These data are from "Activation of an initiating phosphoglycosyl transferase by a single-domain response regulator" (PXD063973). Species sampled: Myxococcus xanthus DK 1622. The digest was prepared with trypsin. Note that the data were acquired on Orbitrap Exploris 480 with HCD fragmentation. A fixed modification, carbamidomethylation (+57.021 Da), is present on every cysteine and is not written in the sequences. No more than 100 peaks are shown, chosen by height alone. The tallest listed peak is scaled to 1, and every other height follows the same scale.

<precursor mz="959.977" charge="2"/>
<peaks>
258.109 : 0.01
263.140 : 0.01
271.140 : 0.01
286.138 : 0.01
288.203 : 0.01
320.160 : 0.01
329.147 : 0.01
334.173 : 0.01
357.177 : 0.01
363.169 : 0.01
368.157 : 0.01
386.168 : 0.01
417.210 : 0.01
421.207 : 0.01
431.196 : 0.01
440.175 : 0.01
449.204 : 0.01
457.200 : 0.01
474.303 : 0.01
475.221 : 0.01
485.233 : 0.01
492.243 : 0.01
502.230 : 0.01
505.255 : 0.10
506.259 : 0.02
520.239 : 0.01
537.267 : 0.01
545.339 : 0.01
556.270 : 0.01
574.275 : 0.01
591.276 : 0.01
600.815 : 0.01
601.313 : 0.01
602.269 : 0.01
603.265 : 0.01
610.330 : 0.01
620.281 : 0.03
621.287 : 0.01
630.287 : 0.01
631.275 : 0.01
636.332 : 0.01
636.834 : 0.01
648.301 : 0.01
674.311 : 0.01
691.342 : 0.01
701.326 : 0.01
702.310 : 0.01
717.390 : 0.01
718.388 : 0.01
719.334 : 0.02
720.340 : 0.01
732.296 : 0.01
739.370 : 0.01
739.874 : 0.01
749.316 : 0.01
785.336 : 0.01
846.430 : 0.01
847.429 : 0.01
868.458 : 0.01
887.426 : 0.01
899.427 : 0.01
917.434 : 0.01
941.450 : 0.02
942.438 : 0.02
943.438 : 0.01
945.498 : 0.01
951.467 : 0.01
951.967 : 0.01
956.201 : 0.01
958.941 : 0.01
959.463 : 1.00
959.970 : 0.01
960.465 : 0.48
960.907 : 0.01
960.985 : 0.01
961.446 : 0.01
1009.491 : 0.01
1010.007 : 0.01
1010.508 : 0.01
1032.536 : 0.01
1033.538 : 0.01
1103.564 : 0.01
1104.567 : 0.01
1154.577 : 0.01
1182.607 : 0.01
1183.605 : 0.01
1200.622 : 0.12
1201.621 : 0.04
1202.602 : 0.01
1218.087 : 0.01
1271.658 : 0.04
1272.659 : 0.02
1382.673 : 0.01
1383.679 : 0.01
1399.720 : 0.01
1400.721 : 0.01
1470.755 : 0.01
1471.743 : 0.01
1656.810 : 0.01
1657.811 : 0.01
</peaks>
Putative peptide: YVGEAQAPASVEGDASVLR - 99%
Modifications: none | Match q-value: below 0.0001 | Source protein: Methyl accepting chemotaxis protein (mcp, Q1D8X3) | Position in protein: 123-141 | Measured neutral mass: 1917.939 Da
What each peak is:
- 288.203: y2
- 474.303: y4
- 545.339: y5
- 717.390: y7
- 846.430: y8
- 945.498: y9
- 1032.536: y10
- 1103.564: y11
- 1200.622: y12
- 600.815: y12²⁺
- 1271.658: y13
- 636.332: y13²⁺
- 1399.720: y14
- 1470.755: y15
- 1656.810: y17
- 263.140: b2
- 320.160: b3
- 449.204: b4
- 520.239: b5
- 648.301: b6
- 719.334: b7
- 887.426: b9
- 1182.607: y12-H2O
- 431.196: b4-H2O
- 502.230: b5-H2O
- 630.287: b6-H2O
- 631.275: b6-NH3
- 701.326: b7-H2O
- 702.310: b7-NH3
- 421.207: a4
- 492.243: a5
- 691.342: a7
- 258.109: int(GEA)
- 271.140: int(AQA)
- 286.138: int(VGE)
- 329.147: int(EAQ)
- 357.177: int(VGEA)
- 386.168: int(GEAQ)
- 601.313: y12²⁺ 13C
- 636.834: y13²⁺ 13C
- 718.388: y7 13C
- 720.340: b7 13C
- 847.429: y8 13C
- 1033.538: y10 13C
- 1104.567: y11 13C
- 1183.605: y12-H2O 13C
- 1201.621: y12 13C
- 1272.659: y13 13C
- 1400.721: y14 13C
- 1657.811: y17 13C